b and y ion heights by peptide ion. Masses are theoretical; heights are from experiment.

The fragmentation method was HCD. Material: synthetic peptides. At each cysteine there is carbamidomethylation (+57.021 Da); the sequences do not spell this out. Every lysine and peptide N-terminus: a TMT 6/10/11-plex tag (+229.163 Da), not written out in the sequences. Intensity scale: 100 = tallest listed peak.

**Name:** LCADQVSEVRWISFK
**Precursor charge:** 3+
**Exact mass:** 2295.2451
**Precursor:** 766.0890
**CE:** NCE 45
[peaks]
343.254 (rel. 61) "b1", 376.276 (rel. 58) "y1", 503.285 (rel. 38) "b2", 523.344 (rel. 25) "y2"
574.322 (rel. 21) "b3", 582.858 (rel. 16) "y7 2+", 610.376 (rel. 63) "y3", 689.349 (rel. 100) "b4"
694.364 (rel. 6) "b10 2+", 723.460 (rel. 26) "y4", 804.459 (rel. 10) "y11 2+", 817.408 (rel. 67) "b5"
897.491 (rel. 2) "y13 2+", 909.540 (rel. 18) "y5", 916.476 (rel. 21) "b6", 977.506 (rel. 5) "y14 2+"
1003.508 (rel. 15) "b7", 1065.641 (rel. 2) "y6", 1132.551 (rel. 17) "b8", 1164.709 (rel. 3) "y7"
1231.619 (rel. 6) "b9", 1380.784 (rel. 4) "y9"
$$$$

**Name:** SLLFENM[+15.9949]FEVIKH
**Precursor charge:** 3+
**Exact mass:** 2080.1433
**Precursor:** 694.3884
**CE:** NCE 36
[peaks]
156.077 (rel. 75) "y1", 257.171 (rel. 16) "y2 2+", 313.713 (rel. 18) "y3 2+", 317.202 (rel. 12) "b1"
363.247 (rel. 20) "y4 2+", 427.768 (rel. 9) "y5 2+", 430.286 (rel. 30) "b2", 501.303 (rel. 10) "y6 2+"
513.335 (rel. 100) "y2", 543.370 (rel. 93) "b3", 574.820 (rel. 4) "y7 2+", 626.419 (rel. 70) "y3"
631.842 (rel. 2) "y8 2+", 690.439 (rel. 71) "b4", 696.363 (rel. 4) "y9 2+", 725.487 (rel. 49) "y4"
819.481 (rel. 69) "b5", 854.530 (rel. 36) "y5", 933.524 (rel. 55) "b6", 963.544 (rel. 4) "b12 2+"
1001.598 (rel. 19) "y6", 1080.560 (rel. 15) "b7", 1148.634 (rel. 1) "y7", 1227.628 (rel. 2) "b8"
1356.671 (rel. 3) "b9", 1391.719 (rel. 3) "y9", 1455.739 (rel. 2) "b10"
$$$$

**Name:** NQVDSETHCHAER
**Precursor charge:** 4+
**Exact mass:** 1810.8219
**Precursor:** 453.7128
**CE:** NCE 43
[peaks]
175.119 (rel. 46) "y1", 256.632 (rel. 5) "y4 2+", 304.162 (rel. 12) "y2", 344.213 (rel. 99) "b1"
375.199 (rel. 31) "y3", 405.177 (rel. 23) "y6 2+", 455.701 (rel. 6) "y7 2+", 472.272 (rel. 100) "b2"
512.258 (rel. 43) "y4", 563.738 (rel. 4) "y9 2+", 672.288 (rel. 61) "y5", 686.367 (rel. 4) "b4"
809.347 (rel. 19) "y6", 910.395 (rel. 8) "y7"
$$$$

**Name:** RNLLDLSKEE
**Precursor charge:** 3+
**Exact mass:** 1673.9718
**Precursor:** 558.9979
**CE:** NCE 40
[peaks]
148.060 (rel. 8) "y1", 193.639 (rel. 4) "b1 2+", 250.661 (rel. 12) "b2 2+", 307.203 (rel. 9) "b3 2+"
363.745 (rel. 8) "b4 2+", 386.271 (rel. 5) "b1", 421.258 (rel. 100) "b5 2+", 477.800 (rel. 7) "b6 2+"
500.314 (rel. 3) "b2", 521.316 (rel. 4) "b7 2+", 613.398 (rel. 4) "b3", 634.361 (rel. 11) "y3"
721.393 (rel. 27) "y4", 726.482 (rel. 3) "b4", 834.477 (rel. 27) "y5", 841.509 (rel. 13) "b5"
949.504 (rel. 10) "y6"
$$$$

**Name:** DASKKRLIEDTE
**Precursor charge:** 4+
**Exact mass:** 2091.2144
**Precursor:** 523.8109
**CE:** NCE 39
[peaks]
148.060 (rel. 94) "y1", 249.108 (rel. 31) "y2", 345.197 (rel. 68) "b1", 406.599 (rel. 24) "b5 3+"
416.234 (rel. 10) "b2", 430.766 (rel. 9) "b4 2+", 458.633 (rel. 15) "b6 3+", 496.327 (rel. 7) "b7 3+"
503.266 (rel. 2) "b3", 530.659 (rel. 13) "y9 3+", 534.022 (rel. 8) "b8 3+", 577.036 (rel. 20) "b9 3+"
583.349 (rel. 64) "y11 3+", 615.378 (rel. 100) "b10 3+", 649.061 (rel. 9) "b11 3+"
$$$$

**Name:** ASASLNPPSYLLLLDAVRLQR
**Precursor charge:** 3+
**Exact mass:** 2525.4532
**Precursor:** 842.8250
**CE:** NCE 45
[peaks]
175.119 (rel. 32) "y1", 301.207 (rel. 28) "b1", 303.178 (rel. 5) "y2", 371.738 (rel. 21) "y6 2+"
388.239 (rel. 25) "b2", 416.262 (rel. 10) "y3", 429.251 (rel. 2) "y7 2+", 459.276 (rel. 38) "b3"
485.793 (rel. 1) "y8 2+", 546.308 (rel. 92) "b4", 572.363 (rel. 2) "y4", 598.877 (rel. 1) "y10 2+"
655.419 (rel. 3) "y11 2+", 659.393 (rel. 50) "b5", 736.951 (rel. 1) "y12 2+", 742.468 (rel. 13) "y6"
773.435 (rel. 100) "b6", 828.993 (rel. 4) "y14 2+", 857.495 (rel. 3) "y7", 870.488 (rel. 3) "b7"
877.520 (rel. 6) "y15 2+", 970.579 (rel. 3) "y8", 1054.573 (rel. 2) "b9", 1083.663 (rel. 3) "y9"
1196.747 (rel. 3) "y10"
$$$$

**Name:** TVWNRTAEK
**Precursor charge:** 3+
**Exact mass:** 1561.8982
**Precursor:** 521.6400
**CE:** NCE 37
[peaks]
331.218 (rel. 28) "b1", 376.276 (rel. 100) "y1", 430.286 (rel. 60) "b2", 443.758 (rel. 30) "b5 2+"
474.277 (rel. 6) "y6 2+", 505.318 (rel. 54) "y2", 567.317 (rel. 20) "y7 2+", 576.355 (rel. 58) "y3"
594.322 (rel. 16) "b8 2+", 616.366 (rel. 38) "b3", 616.851 (rel. 28) "y8 2+", 677.403 (rel. 58) "y4"
730.409 (rel. 18) "b4"
$$$$